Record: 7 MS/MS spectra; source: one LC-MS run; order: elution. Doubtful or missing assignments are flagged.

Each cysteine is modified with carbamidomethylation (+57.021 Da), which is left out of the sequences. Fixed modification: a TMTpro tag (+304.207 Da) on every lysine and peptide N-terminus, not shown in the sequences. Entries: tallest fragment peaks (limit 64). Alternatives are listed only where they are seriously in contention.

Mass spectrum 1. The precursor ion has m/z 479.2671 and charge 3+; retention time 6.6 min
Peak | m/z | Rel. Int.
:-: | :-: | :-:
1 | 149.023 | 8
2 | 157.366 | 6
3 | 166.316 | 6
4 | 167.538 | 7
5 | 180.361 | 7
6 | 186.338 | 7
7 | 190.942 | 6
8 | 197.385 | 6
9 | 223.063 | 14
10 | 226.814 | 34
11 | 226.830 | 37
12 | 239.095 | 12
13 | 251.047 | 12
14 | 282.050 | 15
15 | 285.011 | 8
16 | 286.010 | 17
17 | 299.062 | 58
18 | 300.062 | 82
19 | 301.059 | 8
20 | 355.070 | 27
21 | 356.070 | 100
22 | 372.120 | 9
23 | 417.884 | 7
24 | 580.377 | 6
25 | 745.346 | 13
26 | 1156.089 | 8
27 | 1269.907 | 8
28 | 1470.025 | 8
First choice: no reliable match

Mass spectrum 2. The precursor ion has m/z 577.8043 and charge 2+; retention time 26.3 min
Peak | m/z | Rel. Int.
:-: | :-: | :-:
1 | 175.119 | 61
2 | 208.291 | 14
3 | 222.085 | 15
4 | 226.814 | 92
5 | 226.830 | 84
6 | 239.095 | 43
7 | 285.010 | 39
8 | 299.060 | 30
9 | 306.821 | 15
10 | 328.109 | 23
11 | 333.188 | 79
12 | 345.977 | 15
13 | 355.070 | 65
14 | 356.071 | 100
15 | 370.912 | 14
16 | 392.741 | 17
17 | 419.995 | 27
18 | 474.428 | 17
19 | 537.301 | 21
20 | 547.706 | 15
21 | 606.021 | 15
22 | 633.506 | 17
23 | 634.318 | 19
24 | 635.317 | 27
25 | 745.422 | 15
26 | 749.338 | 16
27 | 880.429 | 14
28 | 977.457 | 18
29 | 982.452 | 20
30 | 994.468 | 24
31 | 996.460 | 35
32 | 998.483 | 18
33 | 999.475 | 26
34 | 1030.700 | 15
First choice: none found

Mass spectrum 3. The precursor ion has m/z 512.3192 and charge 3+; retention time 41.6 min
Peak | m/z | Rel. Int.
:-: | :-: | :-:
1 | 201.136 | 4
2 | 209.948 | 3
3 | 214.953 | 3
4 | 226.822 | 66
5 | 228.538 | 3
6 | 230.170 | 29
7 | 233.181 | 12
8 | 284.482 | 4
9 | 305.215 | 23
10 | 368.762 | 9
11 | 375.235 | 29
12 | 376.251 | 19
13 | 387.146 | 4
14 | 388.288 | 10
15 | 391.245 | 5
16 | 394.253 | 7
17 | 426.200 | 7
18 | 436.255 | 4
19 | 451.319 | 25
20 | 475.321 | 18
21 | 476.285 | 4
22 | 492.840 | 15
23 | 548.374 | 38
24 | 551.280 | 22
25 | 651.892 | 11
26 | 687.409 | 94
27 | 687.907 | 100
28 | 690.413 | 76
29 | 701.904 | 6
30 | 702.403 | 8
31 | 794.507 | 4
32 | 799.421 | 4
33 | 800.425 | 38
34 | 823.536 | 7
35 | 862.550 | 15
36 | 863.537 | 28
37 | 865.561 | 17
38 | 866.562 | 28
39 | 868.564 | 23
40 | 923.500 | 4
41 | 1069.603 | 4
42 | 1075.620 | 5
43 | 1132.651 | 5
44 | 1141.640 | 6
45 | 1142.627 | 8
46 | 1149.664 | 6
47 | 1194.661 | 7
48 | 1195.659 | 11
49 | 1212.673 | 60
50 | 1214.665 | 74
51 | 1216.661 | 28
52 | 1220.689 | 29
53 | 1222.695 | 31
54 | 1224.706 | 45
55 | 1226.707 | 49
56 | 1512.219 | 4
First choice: unidentified

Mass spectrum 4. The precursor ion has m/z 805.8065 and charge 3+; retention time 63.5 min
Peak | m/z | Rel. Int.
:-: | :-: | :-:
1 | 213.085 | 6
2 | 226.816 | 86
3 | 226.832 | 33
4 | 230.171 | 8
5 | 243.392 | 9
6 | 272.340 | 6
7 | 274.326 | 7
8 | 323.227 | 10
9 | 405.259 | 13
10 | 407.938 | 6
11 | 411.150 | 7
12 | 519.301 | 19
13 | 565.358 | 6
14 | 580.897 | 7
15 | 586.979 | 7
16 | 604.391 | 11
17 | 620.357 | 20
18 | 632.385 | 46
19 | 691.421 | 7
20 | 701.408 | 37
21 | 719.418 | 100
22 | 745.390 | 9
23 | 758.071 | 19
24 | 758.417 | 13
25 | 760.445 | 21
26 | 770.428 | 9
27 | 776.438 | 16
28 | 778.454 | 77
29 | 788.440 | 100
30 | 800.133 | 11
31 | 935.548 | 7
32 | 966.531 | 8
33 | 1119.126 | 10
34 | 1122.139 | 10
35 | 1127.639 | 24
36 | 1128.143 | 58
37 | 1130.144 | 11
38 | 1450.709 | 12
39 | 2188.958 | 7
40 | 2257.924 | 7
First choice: unassigned

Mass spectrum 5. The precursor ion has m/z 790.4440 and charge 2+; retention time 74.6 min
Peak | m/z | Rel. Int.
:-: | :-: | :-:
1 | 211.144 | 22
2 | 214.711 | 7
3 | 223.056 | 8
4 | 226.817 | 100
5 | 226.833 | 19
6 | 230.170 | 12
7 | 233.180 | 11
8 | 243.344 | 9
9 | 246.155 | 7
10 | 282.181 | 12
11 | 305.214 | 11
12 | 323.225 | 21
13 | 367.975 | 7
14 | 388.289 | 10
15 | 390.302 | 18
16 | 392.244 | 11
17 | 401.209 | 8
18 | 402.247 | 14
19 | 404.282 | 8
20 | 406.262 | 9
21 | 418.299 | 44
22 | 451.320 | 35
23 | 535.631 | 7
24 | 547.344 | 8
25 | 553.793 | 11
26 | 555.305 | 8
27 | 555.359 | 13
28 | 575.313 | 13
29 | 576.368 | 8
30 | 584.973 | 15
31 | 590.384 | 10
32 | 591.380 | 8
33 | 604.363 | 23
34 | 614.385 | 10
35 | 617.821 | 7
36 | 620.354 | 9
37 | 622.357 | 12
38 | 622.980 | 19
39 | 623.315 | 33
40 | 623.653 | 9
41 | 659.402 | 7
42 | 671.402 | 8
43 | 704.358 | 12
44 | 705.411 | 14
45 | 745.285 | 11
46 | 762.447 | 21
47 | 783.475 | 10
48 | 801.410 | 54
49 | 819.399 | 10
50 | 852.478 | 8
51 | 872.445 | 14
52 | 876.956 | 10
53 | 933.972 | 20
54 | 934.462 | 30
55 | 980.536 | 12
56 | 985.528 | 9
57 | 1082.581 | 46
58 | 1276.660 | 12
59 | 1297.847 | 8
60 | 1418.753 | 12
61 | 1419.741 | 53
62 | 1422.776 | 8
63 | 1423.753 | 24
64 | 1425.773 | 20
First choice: unidentified

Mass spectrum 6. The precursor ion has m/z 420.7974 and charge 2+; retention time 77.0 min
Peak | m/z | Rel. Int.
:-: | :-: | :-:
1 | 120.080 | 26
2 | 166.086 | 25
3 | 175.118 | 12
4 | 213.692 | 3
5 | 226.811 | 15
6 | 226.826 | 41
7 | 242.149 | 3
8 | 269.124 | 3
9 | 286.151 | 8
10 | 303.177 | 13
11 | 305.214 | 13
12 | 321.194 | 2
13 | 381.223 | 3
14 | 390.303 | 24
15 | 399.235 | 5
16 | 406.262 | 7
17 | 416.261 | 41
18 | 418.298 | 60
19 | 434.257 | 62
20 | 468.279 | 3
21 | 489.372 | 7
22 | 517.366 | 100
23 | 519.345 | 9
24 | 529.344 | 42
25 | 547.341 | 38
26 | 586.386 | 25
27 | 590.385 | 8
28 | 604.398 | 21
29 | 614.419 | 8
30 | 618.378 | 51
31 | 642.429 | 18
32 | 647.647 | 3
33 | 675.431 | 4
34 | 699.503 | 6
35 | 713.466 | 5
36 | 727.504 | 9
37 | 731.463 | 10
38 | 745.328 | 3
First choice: no peptide assigned

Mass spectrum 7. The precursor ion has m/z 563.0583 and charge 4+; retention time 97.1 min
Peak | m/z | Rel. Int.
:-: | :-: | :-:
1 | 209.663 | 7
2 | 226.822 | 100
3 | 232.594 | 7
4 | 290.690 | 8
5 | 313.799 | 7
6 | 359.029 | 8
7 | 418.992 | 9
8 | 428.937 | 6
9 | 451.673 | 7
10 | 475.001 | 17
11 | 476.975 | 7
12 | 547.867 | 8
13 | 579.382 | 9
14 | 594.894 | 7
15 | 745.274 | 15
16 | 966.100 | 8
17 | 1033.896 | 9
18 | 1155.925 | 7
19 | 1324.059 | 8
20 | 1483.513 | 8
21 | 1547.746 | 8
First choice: no peptide assigned

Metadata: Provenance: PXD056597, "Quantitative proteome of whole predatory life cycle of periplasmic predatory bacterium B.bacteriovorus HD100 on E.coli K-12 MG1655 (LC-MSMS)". The specimen is from Bdellovibrio bacteriovorus HD100. Sample details: strain: HD100 and K-12 MG1655; material: cell pellet; genotype: wild type; medium: Ca/HEPES buffer. The peptides come from proteins digested with trypsin. The data come from Orbitrap Fusion Lumos.